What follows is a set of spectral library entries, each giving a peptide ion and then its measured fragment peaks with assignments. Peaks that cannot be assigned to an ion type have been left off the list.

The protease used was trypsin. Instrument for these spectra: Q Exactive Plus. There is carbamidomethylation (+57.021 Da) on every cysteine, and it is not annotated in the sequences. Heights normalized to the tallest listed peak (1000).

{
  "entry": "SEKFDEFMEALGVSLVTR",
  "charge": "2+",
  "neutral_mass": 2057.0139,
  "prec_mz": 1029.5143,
  "msms": {"175.118": [133, "y1"], "189.087": [29, "a2"], "217.081": [79, "b2"], "276.167": [240, "y2"], "327.166": [75, "b3-H2O"], "345.176": [155, "b3"], "375.235": [134, "y3"], "391.195": [89, "internal-KFD"], "392.144": [82, "internal-FDE"], "464.250": [23, "a4"], "474.233": [175, "b4-H2O"], "488.321": [128, "y4"], "492.245": [505, "b4"], "520.240": [79, "internal-EKFD"], "539.213": [56, "internal-FDEF"], "575.350": [541, "y5"], "589.258": [27, "b5-H2O"], "607.271": [396, "b5"], "674.420": [172, "y6"], "718.309": [96, "b6-H2O"], "731.439": [1000, "y7"], "736.314": [374, "b6"], "844.524": [522, "y8"], "855.384": [33, "a7"], "865.374": [62, "b7-H2O"], "883.384": [236, "b7"], "915.561": [701, "y9"], "921.479": [400, "y16++"], "921.977": [536, "y16++ M+1"], "996.419": [60, "b8-H2O"], "1014.421": [164, "b8"], "1020.506": [174, "prec-H2O++"], "1044.602": [792, "y10"], "1143.454": [140, "b9"], "1175.642": [862, "y11"], "1214.504": [175, "b10"], "1322.713": [794, "y12"], "1327.586": [220, "b11"], "1433.745": [29, "y13-H2O"], "1451.755": [507, "y13"], "1566.781": [766, "y14"], "1713.849": [698, "y15"], "1782.864": [23, "b16"], "1783.877": [28, "b16 M+1"]}
}
Probability correct: 0.99

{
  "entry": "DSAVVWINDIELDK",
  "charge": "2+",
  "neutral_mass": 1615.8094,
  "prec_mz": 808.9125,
  "msms": {"129.102": [129, "y1-H2O"], "147.112": [73, "y1"], "159.091": [53, "immonium W"], "185.055": [268, "b2-H2O"], "256.092": [822, "b3-H2O"], "258.144": [60, "internal-SAV"], "274.102": [758, "b3"], "286.155": [47, "internal-VW"], "343.161": [43, "internal-IND"], "345.177": [220, "a4"], "355.161": [65, "b4-H2O"], "373.171": [766, "b4"], "375.224": [60, "y3"], "472.241": [70, "b5"], "504.265": [182, "y4"], "617.352": [64, "y5"], "658.311": [68, "b6"], "846.416": [375, "y7"], "959.500": [417, "y8"], "1145.584": [1000, "y9"], "1244.647": [644, "y10"]}
}
Probability correct: 0.99

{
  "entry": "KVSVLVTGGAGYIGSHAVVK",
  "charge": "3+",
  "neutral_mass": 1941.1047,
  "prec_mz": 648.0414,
  "msms": {"136.076": [1000, "immonium Y"], "147.113": [163, "y1"], "187.107": [57, "internal-VS"], "201.123": [29, "internal-VT"], "216.097": [26, "internal-TGG"], "228.170": [66, "b2"], "246.181": [80, "y2"], "249.159": [679, "internal-YI-CO"], "277.154": [287, "internal-YI"], "300.192": [59, "internal-SVL"], "349.202": [74, "y7++"], "353.157": [27, "internal-GSHA"], "399.260": [72, "y4-NH3"], "405.745": [116, "y8++"], "416.283": [23, "y4"], "421.259": [26, "b9++"], "485.288": [31, "b11++"], "515.787": [75, "y10++"], "527.353": [62, "b5"], "553.345": [59, "y5"], "626.423": [96, "b6"], "640.372": [60, "y6"], "642.374": [43, "prec-NH3+++"], "658.848": [84, "y14++"], "697.399": [610, "y7"], "708.383": [54, "y15++"], "764.924": [63, "y16++"], "799.446": [25, "b17++"], "810.482": [333, "y8"], "841.508": [70, "b9"], "848.967": [57, "b18++"], "857.979": [90, "y18++"], "912.544": [57, "b10"], "969.568": [288, "b11"], "973.541": [78, "y9"], "1030.562": [124, "y10"], "1132.642": [166, "b12"], "1158.624": [55, "y12"], "1215.634": [51, "y13"], "1316.704": [86, "y14"]}
}
Probability correct: 0.99

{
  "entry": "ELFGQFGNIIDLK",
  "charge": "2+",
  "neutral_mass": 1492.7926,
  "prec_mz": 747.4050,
  "msms": {"120.081": [1000, "immonium F"], "129.102": [117, "y1-H2O"], "130.086": [50, "y1-NH3"], "147.113": [212, "y1"], "186.087": [44, "internal-GQ"], "205.097": [65, "internal-FG"], "215.139": [680, "a2"], "225.123": [106, "b2-H2O"], "242.185": [31, "y2-H2O"], "243.133": [478, "b2"], "260.196": [322, "y2"], "285.156": [41, "internal-GNI"], "319.138": [36, "internal-FGN"], "333.155": [304, "internal-FGQ"], "342.201": [36, "internal-IID"], "372.190": [168, "b3-H2O"], "375.223": [325, "y3"], "390.202": [46, "b3"], "429.212": [42, "b4-H2O"], "488.307": [184, "y4"], "557.277": [40, "b5-H2O"], "601.390": [44, "y5"], "772.458": [421, "y7"], "919.524": [620, "y8"], "1030.552": [65, "y9-NH3"], "1047.591": [42, "y9"], "1104.605": [342, "y10"], "1251.660": [177, "y11"]}
}
Probability correct: 0.99